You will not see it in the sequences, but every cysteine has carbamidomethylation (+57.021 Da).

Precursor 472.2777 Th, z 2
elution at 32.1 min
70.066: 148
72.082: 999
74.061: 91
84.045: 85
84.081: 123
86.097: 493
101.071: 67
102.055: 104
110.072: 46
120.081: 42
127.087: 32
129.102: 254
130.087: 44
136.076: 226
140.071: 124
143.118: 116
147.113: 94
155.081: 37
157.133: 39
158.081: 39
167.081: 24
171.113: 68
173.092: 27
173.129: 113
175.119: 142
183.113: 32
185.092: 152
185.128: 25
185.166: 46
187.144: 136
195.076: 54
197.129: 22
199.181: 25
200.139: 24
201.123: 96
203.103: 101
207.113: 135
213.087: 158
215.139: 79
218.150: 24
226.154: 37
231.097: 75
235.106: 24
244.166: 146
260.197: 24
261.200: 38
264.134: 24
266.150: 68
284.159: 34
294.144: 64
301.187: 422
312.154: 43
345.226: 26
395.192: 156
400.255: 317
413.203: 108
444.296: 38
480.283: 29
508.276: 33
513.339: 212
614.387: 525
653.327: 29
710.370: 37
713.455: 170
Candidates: {"ETVTIVGPK": "favoured, 70%", "ETVTLVGPK": "outside chance, 30%"}
Fragment matches, assuming the first: imm. P (70.07), imm. V (72.08), imm. T (74.06), imm. E-H2O (84.05), imm. K-NH3 (84.08), imm. L/I (86.10), a1 (102.06), int(GP-CO) (127.09), y1-H2O (129.10), y1-NH3 (130.09), y1 (147.11), int(GP) (155.08), int(TV-CO) (173.13), int(TV-H2O) (183.11), int(TI-CO) (187.14), int(TI-H2O) (197.13), int(TV) (201.12), a2 (203.10), b2-H2O (213.09), int(TI) (215.14), y2-H2O (226.15), b2 (231.10), y2 (244.17), y3-NH3 (284.16), y3 (301.19), b3-H2O (312.15), y4 (400.26), b4-H2O (413.20), y5 (513.34), y6 (614.39), y7 (713.46)

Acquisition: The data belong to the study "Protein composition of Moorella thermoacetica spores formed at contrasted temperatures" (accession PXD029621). Sample source (organism): Moorella thermoacetica ATCC 39073. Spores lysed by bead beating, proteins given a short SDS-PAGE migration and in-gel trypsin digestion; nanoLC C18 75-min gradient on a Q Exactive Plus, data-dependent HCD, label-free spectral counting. Sample conditions: strain: ATCC 39073; material: spores; treatment: sporulation at 55 °C; medium: meat liver agar; extract: total spore protein extract. Protein digestion was performed with trypsin. Instrument: Exactive Plus, HCD.